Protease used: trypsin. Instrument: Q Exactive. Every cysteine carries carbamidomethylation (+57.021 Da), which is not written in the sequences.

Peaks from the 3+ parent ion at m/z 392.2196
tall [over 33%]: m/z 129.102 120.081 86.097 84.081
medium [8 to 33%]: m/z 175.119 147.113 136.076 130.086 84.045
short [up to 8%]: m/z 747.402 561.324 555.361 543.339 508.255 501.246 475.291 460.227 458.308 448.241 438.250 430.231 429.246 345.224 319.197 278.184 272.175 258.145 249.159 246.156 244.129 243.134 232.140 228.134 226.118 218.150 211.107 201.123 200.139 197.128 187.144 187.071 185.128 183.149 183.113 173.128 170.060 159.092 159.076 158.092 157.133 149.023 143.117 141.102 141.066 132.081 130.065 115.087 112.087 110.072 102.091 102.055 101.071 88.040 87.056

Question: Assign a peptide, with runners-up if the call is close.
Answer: IADKWIETAK 99%

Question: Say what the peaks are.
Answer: 84.05 = imm. E-H2O | 84.08 = imm. K-NH3 | 86.10 = imm. L/I | 88.04 = imm. D | 102.06 = imm. E | 129.10 = y(1)-H2O | 130.09 = y(1)-NH3 | 147.11 = y(1) | 157.13 = a(2) | 159.09 = imm. W | 185.13 = b(2) | 200.14 = y(2)-H2O | 201.12 = y(2)-NH3 | 218.15 = y(2) | 319.20 = y(3) | 429.25 = y(7)-H2O++ | 430.23 = y(4)-H2O | 438.25 = y(7)++ | 448.24 = y(4) | 501.25 = int. ADKW | 561.32 = y(5) | 747.40 = y(6)

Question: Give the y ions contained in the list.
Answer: y1, y2, y3, y4, y5, y6 and y7.

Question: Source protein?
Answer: Uncharacterized protein (PANT1444_LOCUS20830, A0A7S0NFV5), residues 236 to 245.